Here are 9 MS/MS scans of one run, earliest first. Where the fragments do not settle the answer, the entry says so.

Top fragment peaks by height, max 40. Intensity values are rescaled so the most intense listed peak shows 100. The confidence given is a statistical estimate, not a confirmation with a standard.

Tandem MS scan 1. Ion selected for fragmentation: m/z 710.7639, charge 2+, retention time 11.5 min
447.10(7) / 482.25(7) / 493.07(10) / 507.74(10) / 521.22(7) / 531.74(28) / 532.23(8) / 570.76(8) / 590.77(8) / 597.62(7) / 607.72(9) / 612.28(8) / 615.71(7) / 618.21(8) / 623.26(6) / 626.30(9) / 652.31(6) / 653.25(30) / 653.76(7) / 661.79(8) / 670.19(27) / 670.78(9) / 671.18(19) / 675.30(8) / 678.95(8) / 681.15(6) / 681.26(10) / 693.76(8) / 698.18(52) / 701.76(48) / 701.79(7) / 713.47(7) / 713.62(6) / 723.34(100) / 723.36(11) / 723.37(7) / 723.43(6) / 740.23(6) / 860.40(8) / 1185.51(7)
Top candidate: DY[Phospho]SDHPSGGSYR
Match confidence: 90%
Error: +2.8 ppm
Labelled peaks:
ion	m/z
y4	482.25
y7	723.34
y8	860.40
y10++	531.74
y11++	653.25
b5	698.18
a5	670.19
prec-H2O++	701.76

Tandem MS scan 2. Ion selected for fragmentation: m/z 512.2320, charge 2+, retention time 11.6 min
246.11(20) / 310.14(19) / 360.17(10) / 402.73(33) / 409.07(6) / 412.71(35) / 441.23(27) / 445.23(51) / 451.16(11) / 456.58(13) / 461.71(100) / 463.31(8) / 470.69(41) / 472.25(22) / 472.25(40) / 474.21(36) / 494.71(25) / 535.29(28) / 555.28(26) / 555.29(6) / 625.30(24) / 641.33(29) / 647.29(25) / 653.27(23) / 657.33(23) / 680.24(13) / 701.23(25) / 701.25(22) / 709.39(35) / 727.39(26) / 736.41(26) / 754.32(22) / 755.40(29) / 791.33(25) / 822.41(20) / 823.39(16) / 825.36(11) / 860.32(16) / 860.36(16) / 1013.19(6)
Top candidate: TPATT[Phospho]PEAR
Match confidence: 98%
Error: +5.9 ppm
Labelled peaks:
ion	m/z
y4	472.25
y5	653.27
y6	754.32
y7	825.36
y8++	461.71
y5-H3PO4	555.29
y7-H3PO4	727.39
y8-H3PO4++	412.71

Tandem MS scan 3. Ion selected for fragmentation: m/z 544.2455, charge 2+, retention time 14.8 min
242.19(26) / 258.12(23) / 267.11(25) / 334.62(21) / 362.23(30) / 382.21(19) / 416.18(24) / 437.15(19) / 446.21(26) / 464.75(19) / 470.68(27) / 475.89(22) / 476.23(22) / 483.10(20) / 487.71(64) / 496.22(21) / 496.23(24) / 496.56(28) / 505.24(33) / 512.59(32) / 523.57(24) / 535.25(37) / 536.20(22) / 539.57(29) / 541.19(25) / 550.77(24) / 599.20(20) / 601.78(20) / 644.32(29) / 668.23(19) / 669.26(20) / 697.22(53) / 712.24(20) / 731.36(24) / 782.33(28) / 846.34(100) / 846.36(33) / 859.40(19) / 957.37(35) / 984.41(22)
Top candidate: LQEY[Phospho]NVGGK
Match confidence: 90%
Error: +1.6 ppm
Labelled peaks:
ion	m/z
y7	846.34
y8++	487.71
y8-NH3	957.37

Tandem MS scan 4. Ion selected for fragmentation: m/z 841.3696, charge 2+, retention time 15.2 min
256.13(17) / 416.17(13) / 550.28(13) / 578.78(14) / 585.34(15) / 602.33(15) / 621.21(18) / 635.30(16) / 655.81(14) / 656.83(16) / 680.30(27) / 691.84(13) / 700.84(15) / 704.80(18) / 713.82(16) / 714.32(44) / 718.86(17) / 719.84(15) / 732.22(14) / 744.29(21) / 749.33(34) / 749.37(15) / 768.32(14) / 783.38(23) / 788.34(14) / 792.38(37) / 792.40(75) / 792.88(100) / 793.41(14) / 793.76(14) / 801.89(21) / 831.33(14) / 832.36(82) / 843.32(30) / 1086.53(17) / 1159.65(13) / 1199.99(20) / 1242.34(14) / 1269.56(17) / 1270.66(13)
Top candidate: SPAPGAPTRS[Phospho]PST[Phospho]PAK
Match confidence: 35%
Could also be: SPAPGAPTRS[Phospho]PS[Phospho]TPAK, 25%; SPAPGAPT[Phospho]RS[Phospho]PSTPAK, 10%; SPAPGAPT[Phospho]RSPST[Phospho]PAK, 5%; another sequence or form, 25%
Same sequence; the site is what is uncertain.
Labelled peaks under the best match:
ion	m/z
y6	680.30
y13++	713.82
y14++	749.33
b3	256.13
b15++	768.32
y13-H2O++	704.80
b13-H3PO4	1269.56
prec-H3PO4++	792.38
prec-H2O++	832.36

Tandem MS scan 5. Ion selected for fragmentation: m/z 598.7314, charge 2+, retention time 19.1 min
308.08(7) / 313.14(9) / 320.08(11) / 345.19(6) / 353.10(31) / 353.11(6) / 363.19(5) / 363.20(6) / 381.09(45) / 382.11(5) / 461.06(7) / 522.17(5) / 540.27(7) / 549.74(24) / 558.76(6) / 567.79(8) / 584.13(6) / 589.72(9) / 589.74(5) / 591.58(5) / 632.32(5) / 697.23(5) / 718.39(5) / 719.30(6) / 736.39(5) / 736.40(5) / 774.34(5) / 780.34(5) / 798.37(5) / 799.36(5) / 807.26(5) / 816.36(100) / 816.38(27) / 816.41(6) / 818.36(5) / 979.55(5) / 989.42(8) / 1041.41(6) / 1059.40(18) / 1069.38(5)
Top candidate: HY[Phospho]PY[Phospho]ISTR
Match confidence: 95%
Error: +1.5 ppm
Labelled peaks:
ion	m/z
y3	363.20
y5	719.30
y6	816.36
y7	1059.40
b2	381.09
y3-H2O	345.19
y6-H2O	798.37
a2	353.10
prec-H3PO4++	549.74
prec-H2O++	589.72

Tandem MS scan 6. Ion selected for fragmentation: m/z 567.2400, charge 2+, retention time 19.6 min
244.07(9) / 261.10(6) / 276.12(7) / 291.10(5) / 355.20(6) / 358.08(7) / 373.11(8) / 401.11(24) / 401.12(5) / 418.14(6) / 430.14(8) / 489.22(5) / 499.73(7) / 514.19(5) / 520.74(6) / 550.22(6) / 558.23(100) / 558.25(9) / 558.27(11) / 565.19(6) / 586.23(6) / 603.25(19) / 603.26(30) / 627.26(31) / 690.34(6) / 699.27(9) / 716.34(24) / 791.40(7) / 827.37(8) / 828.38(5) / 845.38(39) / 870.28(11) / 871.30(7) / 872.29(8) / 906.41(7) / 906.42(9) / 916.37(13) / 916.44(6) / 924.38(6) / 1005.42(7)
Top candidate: QC[Carbamidomethyl]EINY[Phospho]VK
Match confidence: 99%
Error: +2.7 ppm
Labelled peaks:
ion	m/z
y3	489.22
y4	603.26
y5	716.34
y6	845.38
y7	1005.42
b3	418.14
y4-NH3	586.23
y6-H2O	827.37
b3-NH3	401.11
b4-NH3	514.19
b5-H2O	627.26
b6-H2O	870.28
a2	261.10
prec-H2O++	558.23

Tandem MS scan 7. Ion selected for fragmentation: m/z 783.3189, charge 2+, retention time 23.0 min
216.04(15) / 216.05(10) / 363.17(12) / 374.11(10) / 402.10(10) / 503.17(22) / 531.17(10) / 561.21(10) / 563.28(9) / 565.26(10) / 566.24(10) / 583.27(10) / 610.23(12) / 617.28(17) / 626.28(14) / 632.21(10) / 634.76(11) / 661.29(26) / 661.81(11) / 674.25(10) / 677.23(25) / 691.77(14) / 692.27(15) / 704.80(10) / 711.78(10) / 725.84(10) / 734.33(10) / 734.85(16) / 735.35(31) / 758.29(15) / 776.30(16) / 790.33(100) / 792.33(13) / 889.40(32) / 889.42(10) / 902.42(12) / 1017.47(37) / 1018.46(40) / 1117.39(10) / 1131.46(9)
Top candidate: Y[Phospho]ASFQVENDQER
Match confidence: 98%
Error: +2.4 ppm
Labelled peaks:
ion	m/z
y5	661.29
y6	790.33
y7	889.40
y8	1017.47
y10++	626.28
y11++	661.81
b3	402.10
b5	677.23
b6	776.30
y10-H2O++	617.28
b4-H2O	531.17
b6-H2O	758.29
b9-NH3	1117.39
a1	216.04
a3	374.11
prec-H3PO4++	734.33
internal SFQ	363.17
y8 isotope	1018.46

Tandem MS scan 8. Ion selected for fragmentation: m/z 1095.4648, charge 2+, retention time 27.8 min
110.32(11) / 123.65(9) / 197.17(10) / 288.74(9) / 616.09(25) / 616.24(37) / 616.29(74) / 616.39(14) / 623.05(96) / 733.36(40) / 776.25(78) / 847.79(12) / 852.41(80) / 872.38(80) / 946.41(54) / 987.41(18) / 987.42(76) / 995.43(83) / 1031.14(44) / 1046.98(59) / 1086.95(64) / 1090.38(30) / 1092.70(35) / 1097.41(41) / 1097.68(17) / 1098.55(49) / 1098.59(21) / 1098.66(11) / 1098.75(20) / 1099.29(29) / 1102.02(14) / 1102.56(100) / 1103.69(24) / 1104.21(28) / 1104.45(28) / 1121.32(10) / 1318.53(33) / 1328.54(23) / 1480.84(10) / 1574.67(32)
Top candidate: LGEMWNNTAADDKQPY[Phospho]EK
Match confidence: 60%
Could also be: another sequence or form, 40%
Labelled peaks:
ion	m/z
y4	616.24
y6	872.38
y7	987.42
b8	946.41
b12	1318.53
b14	1574.67
y11-NH3	1328.54
prec-NH3++	1086.95

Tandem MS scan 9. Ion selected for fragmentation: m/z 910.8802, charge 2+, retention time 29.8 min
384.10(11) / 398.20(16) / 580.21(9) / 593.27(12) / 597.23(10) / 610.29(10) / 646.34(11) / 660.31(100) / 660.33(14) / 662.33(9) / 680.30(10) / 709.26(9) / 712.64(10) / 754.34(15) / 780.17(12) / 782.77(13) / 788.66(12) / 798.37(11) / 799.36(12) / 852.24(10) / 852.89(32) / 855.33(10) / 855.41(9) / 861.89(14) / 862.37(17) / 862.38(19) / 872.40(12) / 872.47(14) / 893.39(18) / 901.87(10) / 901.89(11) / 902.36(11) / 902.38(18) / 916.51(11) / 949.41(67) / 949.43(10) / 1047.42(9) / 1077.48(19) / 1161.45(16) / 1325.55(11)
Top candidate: QSS[Phospho]LTFQSSDPEQMR
Match confidence: 50%
Could also be: QS[Phospho]SLTFQSSDPEQMR, 25%; QSSLT[Phospho]FQSSDPEQMR, 20%
Same sequence; the site is what is uncertain.
Labelled peaks under the best match:
ion	m/z
y5	660.31
y7	862.37
y8	949.41
y9	1077.48
b5	597.23
b10	1161.45
y13-H3PO4++	754.34
b4-H3PO4	398.20
b5-NH3	580.21
b7-NH3	855.33
prec-H3PO4++	861.89
prec-H2O++	901.87
prec-NH3++	902.36
prec-H2O++ isotope	902.38

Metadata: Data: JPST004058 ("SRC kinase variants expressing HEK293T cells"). The sample material stems from Homo sapiens. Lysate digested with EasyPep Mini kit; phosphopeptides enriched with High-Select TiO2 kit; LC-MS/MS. The sample: strain: HEK293T; material: cell lysate; extract: TiO2 phosphopeptide enrichment. Cleaved with trypsin.